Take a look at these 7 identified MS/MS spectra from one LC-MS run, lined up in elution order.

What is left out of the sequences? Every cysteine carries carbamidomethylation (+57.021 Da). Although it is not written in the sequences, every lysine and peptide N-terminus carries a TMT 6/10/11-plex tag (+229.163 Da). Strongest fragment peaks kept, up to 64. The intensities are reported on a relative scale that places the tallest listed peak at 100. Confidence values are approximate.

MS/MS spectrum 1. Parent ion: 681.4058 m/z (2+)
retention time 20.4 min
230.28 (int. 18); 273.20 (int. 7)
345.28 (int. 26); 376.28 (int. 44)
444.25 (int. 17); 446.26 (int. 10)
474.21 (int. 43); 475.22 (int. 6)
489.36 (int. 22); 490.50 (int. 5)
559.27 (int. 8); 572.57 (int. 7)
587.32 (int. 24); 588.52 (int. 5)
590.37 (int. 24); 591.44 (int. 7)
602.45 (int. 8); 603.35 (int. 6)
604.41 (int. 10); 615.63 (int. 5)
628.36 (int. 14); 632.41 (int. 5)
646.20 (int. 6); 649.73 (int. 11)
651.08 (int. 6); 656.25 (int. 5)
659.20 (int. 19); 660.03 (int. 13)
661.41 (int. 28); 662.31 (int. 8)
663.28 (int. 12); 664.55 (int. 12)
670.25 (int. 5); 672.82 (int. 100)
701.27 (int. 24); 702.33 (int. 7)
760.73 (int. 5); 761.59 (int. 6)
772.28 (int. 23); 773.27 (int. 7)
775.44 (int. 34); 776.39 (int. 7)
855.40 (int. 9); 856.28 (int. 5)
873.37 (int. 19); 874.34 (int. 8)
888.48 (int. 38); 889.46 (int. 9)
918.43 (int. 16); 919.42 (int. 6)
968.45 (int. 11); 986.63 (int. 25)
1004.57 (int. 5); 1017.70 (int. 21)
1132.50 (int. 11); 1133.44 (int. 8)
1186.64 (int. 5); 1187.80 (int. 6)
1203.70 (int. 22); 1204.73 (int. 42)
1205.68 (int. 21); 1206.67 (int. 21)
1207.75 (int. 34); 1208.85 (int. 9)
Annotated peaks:
y1 +K: 376.28
y2 +L: 489.36
y3 +T: 590.37
y4 +A: 661.41
y5 +N: 775.44
y6 +L: 888.48
y7 +E: 1017.70
b1 +D: 345.28
b2 +E: 474.21
b3 +L: 587.32
b4 +N: 701.27
b5 +A: 772.28
b6 +T: 873.37
b7 +L: 986.63
b6-H2O: 855.40
b7-H2O: 968.45
a2: 446.26
a3: 559.27
b2 13C: 475.22
y2 13C: 490.50
y3 13C: 591.44
y4 13C: 662.31
b4 13C: 702.33
b5 13C: 773.27
y5 13C: 776.39
b6-H2O 13C: 856.28
b6 13C: 874.34
y6 13C: 889.46
Plausible peptides:
1) DELNATLK (prob. 0.99)
Calculated monoisotopic mass: 1360.7968 Da; Precursor error: +0.2 ppm; Intensity explained: 50%; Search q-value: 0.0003; Source protein: Centrosomal protein of 89 kDa (CEP89, Q96ST8); Stretches of unproven order: none

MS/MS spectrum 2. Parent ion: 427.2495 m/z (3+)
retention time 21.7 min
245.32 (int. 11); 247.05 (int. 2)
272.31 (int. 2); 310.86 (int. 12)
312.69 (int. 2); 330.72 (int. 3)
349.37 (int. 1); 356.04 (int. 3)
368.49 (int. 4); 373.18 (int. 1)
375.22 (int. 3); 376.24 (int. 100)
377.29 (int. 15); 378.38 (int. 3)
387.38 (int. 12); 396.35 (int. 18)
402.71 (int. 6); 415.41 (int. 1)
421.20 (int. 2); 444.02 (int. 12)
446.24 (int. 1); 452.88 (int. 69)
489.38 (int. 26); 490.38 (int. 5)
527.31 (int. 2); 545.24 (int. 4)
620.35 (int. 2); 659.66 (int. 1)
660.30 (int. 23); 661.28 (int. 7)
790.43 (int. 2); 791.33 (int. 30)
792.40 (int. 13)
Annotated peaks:
y1 +K: 376.24
y2 +I: 489.38
y2++: 245.32
b5: 791.33
b5++: 396.35
b4-H2O: 660.30
b5-H2O++: 387.38
b6-H2O++ or y6-NH3++: 444.02
y2 13C: 490.38
b4-H2O 13C: 661.28
b5 13C: 792.40
Plausible peptides:
1) M[+15.9949]EDGLIK (prob. 0.90)
2) SEVDMLK (prob. 0.05)
Calculated monoisotopic mass: 1278.7259 Da; Precursor error: +0.6 ppm; Intensity explained: 65%; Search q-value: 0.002; Stretches of unproven order: M1-L5

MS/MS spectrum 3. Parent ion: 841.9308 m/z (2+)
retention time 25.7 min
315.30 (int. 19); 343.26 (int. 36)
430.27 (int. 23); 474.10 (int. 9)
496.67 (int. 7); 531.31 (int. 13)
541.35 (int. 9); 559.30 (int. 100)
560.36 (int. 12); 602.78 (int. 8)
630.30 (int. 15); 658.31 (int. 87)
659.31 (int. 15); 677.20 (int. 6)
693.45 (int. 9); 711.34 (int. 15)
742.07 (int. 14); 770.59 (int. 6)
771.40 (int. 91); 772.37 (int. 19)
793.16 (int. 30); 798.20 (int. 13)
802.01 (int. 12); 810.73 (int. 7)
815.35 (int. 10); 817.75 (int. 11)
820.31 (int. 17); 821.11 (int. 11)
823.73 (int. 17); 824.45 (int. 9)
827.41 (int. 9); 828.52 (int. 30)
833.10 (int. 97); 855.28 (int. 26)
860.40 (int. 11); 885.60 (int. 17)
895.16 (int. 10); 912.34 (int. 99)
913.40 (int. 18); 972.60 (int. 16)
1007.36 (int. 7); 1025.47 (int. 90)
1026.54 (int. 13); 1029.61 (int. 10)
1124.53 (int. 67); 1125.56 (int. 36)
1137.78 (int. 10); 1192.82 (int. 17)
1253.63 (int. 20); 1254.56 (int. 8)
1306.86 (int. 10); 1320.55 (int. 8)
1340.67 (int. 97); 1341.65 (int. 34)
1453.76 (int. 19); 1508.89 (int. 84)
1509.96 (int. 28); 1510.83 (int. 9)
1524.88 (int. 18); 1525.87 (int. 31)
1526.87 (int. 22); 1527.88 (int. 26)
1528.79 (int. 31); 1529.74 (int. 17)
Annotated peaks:
y6: 711.34
y7 +S: 798.20
y8 +G: 855.28
y9 +G: 912.34
y10 +L: 1025.47
y11 +V: 1124.53
y12 +E: 1253.63
y13 +S: 1340.67
b1 +I: 343.26
b2 +S: 430.27
b3 +E: 559.30
b4 +V: 658.31
b5 +L: 771.40
b6 +G: 828.52
b7 +G: 885.60
b8 +S: 972.60
b9 +G: 1029.61
b13: 1508.89
y4-NH3: 474.10
y10-H2O: 1007.36
b3-H2O: 541.35
a1: 315.30
a3: 531.31
a4: 630.30
prec-H2O++: 833.10
b3 13C: 560.36
b4 13C: 659.31
b5 13C: 772.37
y9 13C: 913.40
y10 13C: 1026.54
y11 13C: 1125.56
y12 13C: 1254.56
y13 13C: 1341.65
b13 13C: 1509.96
Plausible peptides:
1) ISEVLGGSGYNSDR (prob. 0.99)
Calculated monoisotopic mass: 1681.8474 Da; Precursor error: -0.2 ppm; Intensity explained: 75%; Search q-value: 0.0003; Source protein: Protein EFR3 homolog B (EFR3B, Q9Y2G0); Stretches of unproven order: Y10-D13

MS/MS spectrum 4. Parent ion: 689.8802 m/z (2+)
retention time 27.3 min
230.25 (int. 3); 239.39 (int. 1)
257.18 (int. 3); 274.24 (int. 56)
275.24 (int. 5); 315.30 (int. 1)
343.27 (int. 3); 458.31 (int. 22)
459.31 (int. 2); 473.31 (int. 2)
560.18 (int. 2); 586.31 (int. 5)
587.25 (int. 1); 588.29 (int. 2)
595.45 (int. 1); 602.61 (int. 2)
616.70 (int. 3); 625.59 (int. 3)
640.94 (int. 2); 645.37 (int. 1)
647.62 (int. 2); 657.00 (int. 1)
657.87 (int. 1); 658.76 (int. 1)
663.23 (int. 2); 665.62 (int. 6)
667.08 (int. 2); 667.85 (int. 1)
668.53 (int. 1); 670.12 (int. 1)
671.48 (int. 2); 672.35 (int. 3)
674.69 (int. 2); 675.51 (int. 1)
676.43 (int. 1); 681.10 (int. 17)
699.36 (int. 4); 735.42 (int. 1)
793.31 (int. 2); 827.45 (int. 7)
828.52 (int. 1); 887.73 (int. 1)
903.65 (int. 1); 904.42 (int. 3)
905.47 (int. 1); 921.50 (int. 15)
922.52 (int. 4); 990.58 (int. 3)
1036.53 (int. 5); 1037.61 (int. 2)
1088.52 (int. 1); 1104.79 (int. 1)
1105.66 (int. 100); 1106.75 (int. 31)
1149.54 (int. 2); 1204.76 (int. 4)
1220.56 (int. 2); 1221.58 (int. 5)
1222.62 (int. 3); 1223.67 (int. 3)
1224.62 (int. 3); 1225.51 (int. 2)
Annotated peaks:
y2 +VR: 274.24
y7: 921.50
y8 +D: 1036.53
b1 +L: 343.27
b2 +D: 458.31
b3 +Q: 586.31
b4 +L: 699.36
b5 +Q: 827.45
b6 +Y: 990.58
b7 +D: 1105.66
b8 +V: 1204.76
y2-NH3: 257.18
y7-NH3: 904.42
a4: 671.48
prec-H2O++: 681.10
b2 13C: 459.31
b3 13C: 587.25
b5 13C: 828.52
y7-NH3 13C: 905.47
y7 13C: 922.52
y8 13C: 1037.61
b7 13C: 1106.75
Plausible peptides:
1) LDQLQYDVR (prob. 0.99)
Calculated monoisotopic mass: 1377.7455 Da; Precursor error: +0.2 ppm; Intensity explained: 78%; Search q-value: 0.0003; Source protein: Misshapen-like kinase 1 (MINK1, Q8N4C8); Stretches of unproven order: none

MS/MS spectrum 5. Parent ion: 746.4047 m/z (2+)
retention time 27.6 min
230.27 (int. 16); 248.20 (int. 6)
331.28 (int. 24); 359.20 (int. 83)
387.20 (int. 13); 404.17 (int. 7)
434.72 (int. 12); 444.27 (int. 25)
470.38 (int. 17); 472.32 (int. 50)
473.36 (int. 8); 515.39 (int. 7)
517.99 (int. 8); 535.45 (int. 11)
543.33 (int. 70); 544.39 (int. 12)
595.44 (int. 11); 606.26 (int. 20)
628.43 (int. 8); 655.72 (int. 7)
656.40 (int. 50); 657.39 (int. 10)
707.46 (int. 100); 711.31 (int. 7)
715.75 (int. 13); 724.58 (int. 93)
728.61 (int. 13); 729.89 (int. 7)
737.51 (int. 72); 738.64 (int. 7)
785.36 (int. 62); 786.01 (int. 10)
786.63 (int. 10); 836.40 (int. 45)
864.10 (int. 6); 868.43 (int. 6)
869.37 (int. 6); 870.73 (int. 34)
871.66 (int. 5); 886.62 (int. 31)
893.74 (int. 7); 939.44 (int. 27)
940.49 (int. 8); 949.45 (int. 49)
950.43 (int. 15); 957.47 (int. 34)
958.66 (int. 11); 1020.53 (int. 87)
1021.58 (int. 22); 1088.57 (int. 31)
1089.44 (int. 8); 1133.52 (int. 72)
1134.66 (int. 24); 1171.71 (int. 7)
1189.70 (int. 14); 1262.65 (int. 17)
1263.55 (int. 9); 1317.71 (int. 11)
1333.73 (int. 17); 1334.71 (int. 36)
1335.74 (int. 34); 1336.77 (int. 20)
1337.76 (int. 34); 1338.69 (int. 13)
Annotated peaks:
y3 +TQR: 404.17
y4 +M: 535.45
y5 +A: 606.26
y6 +T: 707.46
y7 +E: 836.40
y8 +L: 949.45
y9 +A: 1020.53
y10 +I: 1133.52
b1 +E: 359.20
b2 +I: 472.32
b3 +A: 543.33
b4 +L: 656.40
b5 +E: 785.36
b6 +T: 886.62
b7 +A: 957.47
b8 +M: 1088.57
b9 +T: 1189.70
b10 +Q: 1317.71
y3-NH3: 387.20
b6-H2O: 868.43
b7-H2O: 939.44
b9-H2O: 1171.71
a1: 331.28
a2: 444.27
a3: 515.39
a4: 628.43
prec-H2O++: 737.51
b2 13C: 473.36
b3 13C: 544.39
b4 13C: 657.39
b7-H2O 13C: 940.49
y8 13C: 950.43
b7 13C: 958.66
y9 13C: 1021.58
b8 13C: 1089.44
y10 13C: 1134.66
Plausible peptides:
1) EIALETAMTQR (prob. 0.99)
Calculated monoisotopic mass: 1490.7966 Da; Precursor error: -1.2 ppm; Intensity explained: 70%; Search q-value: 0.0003; Source protein: Tyrosine-protein phosphatase non-receptor type 13 (PTPN13, Q12923); Stretches of unproven order: none

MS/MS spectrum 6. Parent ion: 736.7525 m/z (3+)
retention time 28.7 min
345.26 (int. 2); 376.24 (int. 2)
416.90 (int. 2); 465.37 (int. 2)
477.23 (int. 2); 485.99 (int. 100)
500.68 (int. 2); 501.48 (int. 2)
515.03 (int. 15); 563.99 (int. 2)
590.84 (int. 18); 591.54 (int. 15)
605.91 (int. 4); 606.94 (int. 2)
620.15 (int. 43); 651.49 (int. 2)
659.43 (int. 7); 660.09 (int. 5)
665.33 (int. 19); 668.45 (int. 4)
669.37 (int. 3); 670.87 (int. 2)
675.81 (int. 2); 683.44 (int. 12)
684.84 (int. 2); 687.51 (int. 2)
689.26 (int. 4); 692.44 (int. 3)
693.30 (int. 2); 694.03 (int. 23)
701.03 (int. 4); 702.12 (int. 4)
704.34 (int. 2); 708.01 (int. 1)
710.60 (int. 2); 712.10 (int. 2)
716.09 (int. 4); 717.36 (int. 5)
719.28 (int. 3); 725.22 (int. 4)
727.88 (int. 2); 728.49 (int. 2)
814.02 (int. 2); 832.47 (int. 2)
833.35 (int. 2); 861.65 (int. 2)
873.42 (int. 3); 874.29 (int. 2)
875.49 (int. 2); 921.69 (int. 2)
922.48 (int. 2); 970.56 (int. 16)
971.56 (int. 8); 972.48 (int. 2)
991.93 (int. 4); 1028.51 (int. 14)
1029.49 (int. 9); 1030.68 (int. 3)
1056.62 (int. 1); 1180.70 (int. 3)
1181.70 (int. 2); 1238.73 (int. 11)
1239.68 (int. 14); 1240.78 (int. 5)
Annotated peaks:
y6: 873.42
y7 +P: 970.56
y7++: 485.99
y9 +PI: 1180.70
y9++: 590.84
y16++: 921.69
b6: 832.47
b6++: 416.90
b8 +PV: 1028.51
b8++: 515.03
b10 +PI: 1238.73
b10++: 620.15
b11++ +P: 668.45
b11-H2O++: 659.43
y6 13C: 874.29
y7 13C: 971.56
b8 13C: 1029.49
y9 13C: 1181.70
Plausible peptides:
1) HPPAEAPVPIPPSPDTK (prob. 0.99)
Calculated monoisotopic mass: 2207.2356 Da; Precursor error: +0.0 ppm; Intensity explained: 59%; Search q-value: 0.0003; Source protein: Serine/threonine-protein kinase STK11 (STK11, Q15831); Stretches of unproven order: P2-A6, P7-V8, P9-I10, P12-K17

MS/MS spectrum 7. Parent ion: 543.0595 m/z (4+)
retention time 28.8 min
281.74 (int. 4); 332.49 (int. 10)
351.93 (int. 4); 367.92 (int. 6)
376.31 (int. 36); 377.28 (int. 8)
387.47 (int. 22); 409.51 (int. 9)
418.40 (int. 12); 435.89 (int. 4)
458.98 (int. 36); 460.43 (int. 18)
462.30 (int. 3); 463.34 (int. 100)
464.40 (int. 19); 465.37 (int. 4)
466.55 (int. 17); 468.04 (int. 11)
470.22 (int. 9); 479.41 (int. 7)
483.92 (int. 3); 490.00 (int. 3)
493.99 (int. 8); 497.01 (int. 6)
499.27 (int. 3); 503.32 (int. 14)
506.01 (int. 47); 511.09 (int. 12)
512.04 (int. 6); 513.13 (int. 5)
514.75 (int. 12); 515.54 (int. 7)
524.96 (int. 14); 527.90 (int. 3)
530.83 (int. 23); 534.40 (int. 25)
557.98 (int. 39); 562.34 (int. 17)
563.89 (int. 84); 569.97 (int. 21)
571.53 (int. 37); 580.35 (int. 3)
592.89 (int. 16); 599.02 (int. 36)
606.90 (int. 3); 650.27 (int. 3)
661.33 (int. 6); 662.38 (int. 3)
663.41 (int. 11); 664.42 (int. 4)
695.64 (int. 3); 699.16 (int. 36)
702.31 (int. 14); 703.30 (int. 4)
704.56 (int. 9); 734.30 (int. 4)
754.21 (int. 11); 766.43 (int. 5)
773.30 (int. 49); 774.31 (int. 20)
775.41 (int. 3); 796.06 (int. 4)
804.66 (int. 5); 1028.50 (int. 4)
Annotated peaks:
y1 +K: 376.31
y2 +S: 463.34
y3 +V: 562.34
y3++: 281.74
y4 +T: 663.41
y4++: 332.49
y9++: 571.53
y10++ +A: 606.90
y11++ +S: 650.27
y12++ +P: 699.16
y13++ +A: 734.30
b4: 702.31
b5 +A: 773.30
b8 +PSA: 1028.50
b8++: 514.75
b12++: 704.56
b13++ +V: 754.21
b8-H2O++: 506.01
y1 13C: 377.28
y2 13C: 464.40
y4 13C: 664.42
b4 13C: 703.30
b5 13C: 774.31
Plausible peptides:
1) TLEEAPSAPPQGVTVSK (prob. 0.99)
Calculated monoisotopic mass: 2168.2094 Da; Precursor error: -0.3 ppm; Intensity explained: 47%; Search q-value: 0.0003; Source protein: Roundabout homolog 1 (ROBO1, Q9Y6N7); Stretches of unproven order: T1-E4, P9-G12

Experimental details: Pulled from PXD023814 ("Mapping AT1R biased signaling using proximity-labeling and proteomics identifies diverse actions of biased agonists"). Organism(s): Homo sapiens. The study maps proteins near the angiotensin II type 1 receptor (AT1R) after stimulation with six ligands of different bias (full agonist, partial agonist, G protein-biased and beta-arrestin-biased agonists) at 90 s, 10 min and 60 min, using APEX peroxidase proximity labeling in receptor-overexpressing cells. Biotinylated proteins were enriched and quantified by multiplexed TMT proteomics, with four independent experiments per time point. Conditions of this sample: material: cells (streptavidin-enriched proximity-labeled proteins); genotype: doxycycline-inducible AT1R-APEX overexpression; extract: biotin-streptavidin enrichment; method: TMT multiplexed labeling, Orbitrap. The proteins were cleaved with trypsin. The experiment used CID for fragmentation. MS2 resolution: low (0.5 m/z tolerance).